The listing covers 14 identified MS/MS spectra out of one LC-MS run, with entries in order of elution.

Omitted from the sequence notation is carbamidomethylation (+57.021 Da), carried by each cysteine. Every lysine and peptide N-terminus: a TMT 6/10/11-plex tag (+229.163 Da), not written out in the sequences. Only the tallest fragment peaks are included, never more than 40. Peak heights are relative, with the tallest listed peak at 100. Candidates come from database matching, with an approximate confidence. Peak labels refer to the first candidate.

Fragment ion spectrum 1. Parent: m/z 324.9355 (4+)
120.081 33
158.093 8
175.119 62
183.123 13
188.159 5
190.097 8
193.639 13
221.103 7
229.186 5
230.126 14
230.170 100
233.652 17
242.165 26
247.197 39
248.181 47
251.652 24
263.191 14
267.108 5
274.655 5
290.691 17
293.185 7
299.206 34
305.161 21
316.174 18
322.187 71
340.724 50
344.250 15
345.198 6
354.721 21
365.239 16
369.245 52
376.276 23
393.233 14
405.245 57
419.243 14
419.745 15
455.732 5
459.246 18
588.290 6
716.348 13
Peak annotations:
120.081  F immonium
158.093  y1-NH3
175.119  y1
193.639  b1 2+
230.126  y3 2+
230.170  intact tag
233.652  b2-NH3 2+
242.165  b2 2+
290.691  b3 2+
305.161  y2-NH3
322.187  y2
354.721  b4 2+
419.243  b5 2+
419.745  b5 2+ iso1
455.732  y7 2+
459.246  y3
588.290  y4
716.348  y5
Proposed peptides:
1. RPPQEHFR with an M+1 precursor	0.99
Formula: C55[13C]4H91N18[15N]O14; Calculated mass: 1294.7097 Da; Source protein: RNA-binding protein 12B (RBM12B, Q8IXT5)

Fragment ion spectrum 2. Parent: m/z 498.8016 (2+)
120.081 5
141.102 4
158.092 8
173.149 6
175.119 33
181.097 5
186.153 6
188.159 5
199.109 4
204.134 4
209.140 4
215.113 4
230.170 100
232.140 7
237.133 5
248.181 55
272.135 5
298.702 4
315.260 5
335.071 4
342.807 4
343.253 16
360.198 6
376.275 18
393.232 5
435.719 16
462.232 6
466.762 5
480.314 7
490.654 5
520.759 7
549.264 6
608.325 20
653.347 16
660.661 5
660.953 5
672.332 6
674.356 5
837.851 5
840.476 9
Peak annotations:
158.092  y1-NH3
175.119  y1
215.113  y2-NH3
230.170  intact tag
232.140  y2
272.135  y3-NH3
315.260  a1
343.253  b1
360.198  y4
480.314  b2
653.347  y7
Proposed peptides:
1. LHVGAGGR with an M+1 precursor	0.99
Formula: C40[13C]4H75N14[15N]O11; Calculated mass: 994.5875 Da; Source protein: Latent-transforming growth factor beta-binding protein 3 (LTBP3, Q9NS15); Protein positions: 649-656

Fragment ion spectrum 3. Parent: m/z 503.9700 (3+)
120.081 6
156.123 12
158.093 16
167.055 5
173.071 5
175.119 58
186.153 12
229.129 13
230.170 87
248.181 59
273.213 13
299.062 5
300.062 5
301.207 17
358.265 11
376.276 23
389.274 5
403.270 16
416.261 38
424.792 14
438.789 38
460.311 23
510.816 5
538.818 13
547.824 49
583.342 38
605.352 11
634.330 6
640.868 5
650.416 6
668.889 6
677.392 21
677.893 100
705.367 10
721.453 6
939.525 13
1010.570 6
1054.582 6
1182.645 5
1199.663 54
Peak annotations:
120.081  F immonium
158.093  y1-NH3
175.119  y1
229.129  y2-NH3
230.170  intact tag
273.213  a1
301.207  b1
403.270  b3 2+
416.261  y4
438.789  b4 2+
538.818  b5-H2O 2+
547.824  b5 2+
583.342  b6 2+
605.352  y8 2+
634.330  y5
705.367  y6
Proposed peptides:
1. AFKAW(+31.99)AVAR	0.90
Formula: C65[13C]8H114N16[15N]2O16; Calculated mass: 1508.8869 Da; Source protein: Albumin (ALB, P02768); Protein positions: 234-242

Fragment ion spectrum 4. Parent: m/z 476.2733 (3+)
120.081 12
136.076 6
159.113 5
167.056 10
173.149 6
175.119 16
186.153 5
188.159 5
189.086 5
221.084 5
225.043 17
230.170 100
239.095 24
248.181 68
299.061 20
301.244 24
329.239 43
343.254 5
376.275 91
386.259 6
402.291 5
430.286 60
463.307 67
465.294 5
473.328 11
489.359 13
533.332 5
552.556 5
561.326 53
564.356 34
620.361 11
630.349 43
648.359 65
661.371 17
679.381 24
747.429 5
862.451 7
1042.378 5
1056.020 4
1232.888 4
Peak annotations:
189.086  int. TS
230.170  intact tag
301.244  a1
329.239  b1
376.275  y1
402.291  a2
430.286  b2
463.307  y2
533.332  a3
561.326  b3
564.356  y3
620.361  a4
630.349  b4-H2O
648.359  b4
661.371  y4-H2O
679.381  y4
747.429  b5
862.451  b6
Proposed peptides:
1. VTMSVDTSK with an M+1 precursor	0.99
Formula: C55[13C]8H110N12[15N]2O20S; Calculated mass: 1424.7951 Da; Source protein: Immunoglobulin heavy variable 4-28 (IGHV4-28, A0A0C4DH34); Protein positions: 87-95

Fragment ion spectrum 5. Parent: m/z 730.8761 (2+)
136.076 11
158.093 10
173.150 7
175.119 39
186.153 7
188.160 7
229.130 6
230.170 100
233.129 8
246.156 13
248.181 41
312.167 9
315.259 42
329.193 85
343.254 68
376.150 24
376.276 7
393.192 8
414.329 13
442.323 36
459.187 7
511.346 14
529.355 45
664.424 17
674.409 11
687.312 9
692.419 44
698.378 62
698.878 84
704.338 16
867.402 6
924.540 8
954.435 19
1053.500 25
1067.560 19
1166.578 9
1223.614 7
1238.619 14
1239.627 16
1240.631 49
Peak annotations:
136.076  Y immonium
158.093  y1-NH3
175.119  y1
229.130  y2-NH3
230.170  intact tag
246.156  y2
315.259  a1
329.193  y3-CH4SO
343.254  b1
376.150  int. PYD
393.192  y3
414.329  a2
442.323  b2
511.346  b3-H2O
529.355  b3
664.424  a4
674.409  b4-H2O
692.419  b4
698.378  prec-CH4SO 2+
698.878  prec-CH4SO 2+ iso1
704.338  y6-CH4SO
867.402  y7-CH4SO
954.435  y8-CH4SO
1053.500  y9-CH4SO
1067.560  b7
Proposed peptides:
1. LVSYPYDM(+15.99)AR with an M+1 precursor	0.99
Formula: C63[13C]4H103N14[15N]O19S; Calculated mass: 1458.7380 Da; Source protein: Adipocyte enhancer-binding protein 1 (AEBP1, Q8IUX7); Protein positions: 768-777

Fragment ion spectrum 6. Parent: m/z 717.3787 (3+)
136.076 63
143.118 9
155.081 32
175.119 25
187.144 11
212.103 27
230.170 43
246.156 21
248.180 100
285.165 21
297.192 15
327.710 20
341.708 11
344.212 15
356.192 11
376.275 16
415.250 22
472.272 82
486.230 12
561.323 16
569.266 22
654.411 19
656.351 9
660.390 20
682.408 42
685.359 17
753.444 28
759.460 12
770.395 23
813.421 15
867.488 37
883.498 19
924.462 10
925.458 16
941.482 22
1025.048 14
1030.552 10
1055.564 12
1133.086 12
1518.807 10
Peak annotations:
136.076  Y immonium
175.119  y1
230.170  intact tag
246.156  y2
344.212  b1
356.192  int. QQV
415.250  b2
472.272  b3
486.230  y4-NH3
654.411  a5
682.408  b5
685.359  y6-CH4SO
753.444  b6
813.421  y7-CH4SO
867.488  b7
941.482  y8-CH4SO
1030.552  b8
Proposed peptides:
1. NAGPIANYLQQVM(+15.99)QEAR with an M+2 precursor	0.98
Formula: C89[13C]4H151N26[15N]O29S; Calculated mass: 2147.0996 Da; Source protein: Schlafen family member 5 (SLFN5, Q08AF3); Protein positions: 714-730

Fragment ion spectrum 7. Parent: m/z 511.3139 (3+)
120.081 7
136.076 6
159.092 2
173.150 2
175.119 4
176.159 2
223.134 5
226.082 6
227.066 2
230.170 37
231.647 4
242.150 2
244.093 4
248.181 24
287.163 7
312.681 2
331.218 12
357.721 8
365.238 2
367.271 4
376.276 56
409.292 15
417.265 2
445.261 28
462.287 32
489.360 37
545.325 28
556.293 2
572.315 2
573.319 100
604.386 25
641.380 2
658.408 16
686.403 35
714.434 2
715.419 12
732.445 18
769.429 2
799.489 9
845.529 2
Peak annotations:
230.170  intact tag
242.150  int. QL
244.093  int. QD
331.218  b1
357.721  y4-H2O 2+
376.276  y1
417.265  a2
445.261  b2
489.360  y2
545.325  a3
556.293  b3-NH3
573.319  b3
604.386  y3
658.408  a4
686.403  b4
714.434  y4-H2O
715.419  y4-NH3
732.445  y4
799.489  b5
845.529  y5
Proposed peptides:
1. TNQLLQDIK with an M+1 precursor	0.99
Formula: C62[13C]8H121N15[15N]2O20; Calculated mass: 1529.9183 Da; Source protein: Nesprin-2 (SYNE2, Q8WXH0); Protein positions: 3970-3978

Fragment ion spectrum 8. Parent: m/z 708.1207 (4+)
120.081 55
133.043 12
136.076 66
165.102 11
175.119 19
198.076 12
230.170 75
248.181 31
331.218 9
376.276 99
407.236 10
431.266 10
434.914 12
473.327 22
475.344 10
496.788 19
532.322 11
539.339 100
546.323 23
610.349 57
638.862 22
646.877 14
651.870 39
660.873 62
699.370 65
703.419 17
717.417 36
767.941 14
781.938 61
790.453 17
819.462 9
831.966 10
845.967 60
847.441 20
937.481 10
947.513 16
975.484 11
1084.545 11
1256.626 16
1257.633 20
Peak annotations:
120.081  F immonium
133.043  C(cam) immonium
136.076  Y immonium
230.170  intact tag
376.276  y1
407.236  b8 3+
431.266  b5 2+
496.788  b6 2+
539.339  y2
546.323  b7 2+
610.349  b8 2+
651.870  b9-H2O 2+
660.873  b9 2+
699.370  y3
717.417  b10 2+
781.938  b11 2+
845.967  b12 2+
975.484  y5
Proposed peptides:
1. LQRPHMVQTLEQYEFCYK with an M+1 precursor	0.99
Formula: C122[13C]8H200N30[15N]2O34S2; Calculated mass: 2827.4555 Da

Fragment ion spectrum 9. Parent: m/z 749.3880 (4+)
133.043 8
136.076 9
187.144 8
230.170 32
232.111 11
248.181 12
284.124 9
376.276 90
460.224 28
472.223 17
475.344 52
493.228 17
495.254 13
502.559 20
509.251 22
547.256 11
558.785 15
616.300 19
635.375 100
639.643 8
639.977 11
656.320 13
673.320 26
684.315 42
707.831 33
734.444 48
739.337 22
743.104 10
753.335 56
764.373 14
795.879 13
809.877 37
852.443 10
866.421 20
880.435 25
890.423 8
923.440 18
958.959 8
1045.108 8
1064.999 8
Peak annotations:
133.043  C(cam) immonium
230.170  intact tag
376.276  y1
460.224  b2
475.344  y2
502.559  b11 3+
509.251  b7 2+
547.256  b3
558.785  b8 2+
616.300  b9 2+
635.375  y3
639.643  b15 3+
639.977  b15 3+ iso1
656.320  a4
673.320  b10 2+
684.315  b4
734.444  y4
753.335  b11 2+
809.877  b12 2+
852.443  a6
866.421  b13 2+
880.435  b6
923.440  b14 2+
958.959  b15 2+
1064.999  b17-H2O 2+
Proposed peptides:
1. DDSHPVHVDNCILNAETLVCVK with an M+1 precursor	0.99
Formula: C122[13C]8H211N33[15N]2O41S2; Calculated mass: 2992.5152 Da; Source protein: Prolyl 3-hydroxylase 1 (P3H1, Q32P28); Protein positions: 581-602

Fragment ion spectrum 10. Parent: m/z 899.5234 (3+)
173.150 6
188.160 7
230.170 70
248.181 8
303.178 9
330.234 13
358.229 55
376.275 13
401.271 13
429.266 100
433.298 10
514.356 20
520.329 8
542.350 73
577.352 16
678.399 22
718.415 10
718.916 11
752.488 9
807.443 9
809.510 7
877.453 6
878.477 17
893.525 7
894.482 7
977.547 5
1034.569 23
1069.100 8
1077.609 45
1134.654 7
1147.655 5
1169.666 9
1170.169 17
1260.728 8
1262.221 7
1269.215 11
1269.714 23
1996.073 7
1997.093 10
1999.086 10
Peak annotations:
230.170  intact tag
330.234  a1
358.229  b1
376.275  y1
401.271  a2
429.266  b2
433.298  y2
514.356  a3
520.329  y3
542.350  b3
577.352  y4
678.399  y5
718.415  b11 2+
718.916  b11 2+ iso1
752.488  b5
807.443  y6
809.510  b6
878.477  y7
977.547  y8
1034.569  y9
1069.100  y19-NH3 2+
1077.609  y19 2+
1147.655  y10
1169.666  y21 2+
1170.169  y21 2+ iso1
1260.728  y11
Proposed peptides:
1. QAIPIGLQNRDIIGVAETGSGK with an M+1 precursor	0.99
Formula: C112[13C]8H205N31[15N]2O36; Calculated mass: 2694.5434 Da; Source protein: Probable ATP-dependent RNA helicase DDX23 (DDX23, Q9BUQ8); Protein positions: 420-441

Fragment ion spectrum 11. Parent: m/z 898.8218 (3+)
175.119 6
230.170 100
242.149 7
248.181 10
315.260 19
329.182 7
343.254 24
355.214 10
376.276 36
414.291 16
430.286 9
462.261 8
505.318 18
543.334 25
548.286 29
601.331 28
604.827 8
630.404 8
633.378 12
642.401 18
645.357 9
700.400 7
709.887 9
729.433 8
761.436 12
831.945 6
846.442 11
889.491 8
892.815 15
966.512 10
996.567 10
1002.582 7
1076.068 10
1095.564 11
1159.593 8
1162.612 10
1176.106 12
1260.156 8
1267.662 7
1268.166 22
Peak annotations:
230.170  intact tag
242.149  int. QL
315.260  a1
343.254  b1
376.276  y1
414.291  b2
505.318  y2
543.334  b3
633.378  y3
642.401  b4
645.357  b9 2+
729.433  b5
761.436  y4
889.491  y5
966.512  b14 2+
996.567  b7-NH3
1002.582  y6
1162.612  y7
Proposed peptides:
1. LAEVSQRFEQLCLQQQEK with an M+2 precursor	0.90
2. LAEVSQRFEQ(+0.98)LCLQQQEK with an M+1 precursor	0.05
Formula: C111[13C]8H196N30[15N]2O36S; Calculated mass: 2691.4420 Da; Source protein: Microtubule-actin cross-linking factor 1, isoforms 1/2/3/4/5 (MACF1, Q9UPN3); Protein positions: 4195-4212

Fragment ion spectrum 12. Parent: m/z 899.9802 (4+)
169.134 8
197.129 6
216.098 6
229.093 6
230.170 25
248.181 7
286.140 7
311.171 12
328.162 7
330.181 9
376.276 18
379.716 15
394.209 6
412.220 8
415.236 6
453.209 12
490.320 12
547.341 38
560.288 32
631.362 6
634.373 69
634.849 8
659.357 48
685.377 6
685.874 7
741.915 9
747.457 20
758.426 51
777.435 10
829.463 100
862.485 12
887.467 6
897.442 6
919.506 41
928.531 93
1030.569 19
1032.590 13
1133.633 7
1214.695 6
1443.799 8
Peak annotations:
169.134  int. VP-CO
197.129  int. VP
216.098  int. TN
229.093  int. NN
230.170  intact tag
286.140  int. LGD
311.171  int. PVN
328.162  int. VNN
376.276  y1
412.220  int. VPTN
490.320  y2
547.341  y3
560.288  b3
631.362  a4
634.373  y4
659.357  b4
747.457  y5
758.426  b5
829.463  b6
862.485  y6
919.506  y7
928.531  b7
1032.590  y8
1133.633  y9
1443.799  y12
Proposed peptides:
1. SNEVVAVPTNGTVNNVAQEPVNTLGDISGNK with an M+1 precursor	0.85
2. SNEVVAVPTN(+0.98)GTVNNVAQEPVNTLGDISGNK	0.10
Formula: C147[13C]8H257N41[15N]2O54; Calculated mass: 3594.8895 Da; Source protein: Protein PRRC2C (PRRC2C, Q9Y520); Protein positions: 1449-1479

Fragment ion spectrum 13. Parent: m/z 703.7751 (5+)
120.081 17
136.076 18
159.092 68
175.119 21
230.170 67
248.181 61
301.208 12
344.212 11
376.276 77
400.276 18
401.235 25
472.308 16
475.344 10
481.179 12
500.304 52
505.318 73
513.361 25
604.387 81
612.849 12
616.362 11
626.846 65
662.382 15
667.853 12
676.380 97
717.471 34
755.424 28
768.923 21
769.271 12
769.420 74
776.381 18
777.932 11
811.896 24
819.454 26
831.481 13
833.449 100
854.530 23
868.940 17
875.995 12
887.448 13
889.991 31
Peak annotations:
159.092  W immonium
230.170  intact tag
344.212  b1
376.276  y1
401.235  b2
472.308  a3
481.179  int. HNND
500.304  b3
505.318  y2
604.387  y3
626.846  b10 2+
667.853  y9 2+
676.380  b11 2+
717.471  y4
769.420  b12 2+
776.381  y11 2+
811.896  y12 2+
833.449  b13 2+
854.530  y5
887.448  b22 3+
889.991  b14 2+
Proposed peptides:
1. NGVPEALRGEVWQLLAGCHNNDHLVEK with an M+1 precursor	0.99
Formula: C148[13C]8H247N43[15N]2O45S; Calculated mass: 3512.8353 Da; Source protein: Rab GTPase-activating protein 1 (RABGAP1, Q9Y3P9); Protein positions: 565-591

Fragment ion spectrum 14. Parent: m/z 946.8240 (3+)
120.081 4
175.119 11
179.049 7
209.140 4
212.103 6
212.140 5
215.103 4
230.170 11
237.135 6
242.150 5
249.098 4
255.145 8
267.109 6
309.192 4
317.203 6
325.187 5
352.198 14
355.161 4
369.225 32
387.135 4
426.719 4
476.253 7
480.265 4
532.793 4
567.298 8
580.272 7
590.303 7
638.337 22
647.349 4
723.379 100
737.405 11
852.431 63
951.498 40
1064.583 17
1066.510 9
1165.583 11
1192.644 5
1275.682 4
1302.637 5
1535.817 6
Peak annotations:
175.119  y1
209.140  int. HV-CO
215.103  int. VD
230.170  intact tag
237.135  int. HV
242.150  int. LQ
249.098  int. EH-H2O
255.145  y2-NH3
267.109  int. EH
317.203  b1
352.198  y3-NH3
355.161  int. PQE
369.225  y3
476.253  y8 2+
480.265  b2
567.298  b3
638.337  b4
723.379  y6
737.405  b5
852.431  b6
951.498  b7
1064.583  b8
1066.510  y9
1165.583  y10
1192.644  b9
1275.682  b10-H2O
1302.637  y11
1535.817  b12
Proposed peptides:
1. SYSAVDVLQTLEHVDLDPQEPPR with an M+1 precursor	0.99
Formula: C122[13C]4H198N31[15N]O42; Calculated mass: 2836.4446 Da; Source protein: Malonyl-CoA-acyl carrier protein transacylase, mitochondrial (MCAT, Q8IVS2); Protein positions: 368-390

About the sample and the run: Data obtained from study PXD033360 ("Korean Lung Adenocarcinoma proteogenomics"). This sample is of Homo sapiens origin. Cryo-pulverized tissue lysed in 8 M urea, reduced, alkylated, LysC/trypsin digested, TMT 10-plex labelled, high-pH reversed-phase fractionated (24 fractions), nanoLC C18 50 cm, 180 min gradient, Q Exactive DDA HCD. Peptides were generated by digestion with trypsin. Fragmentation: HCD; instrument: Q Exactive.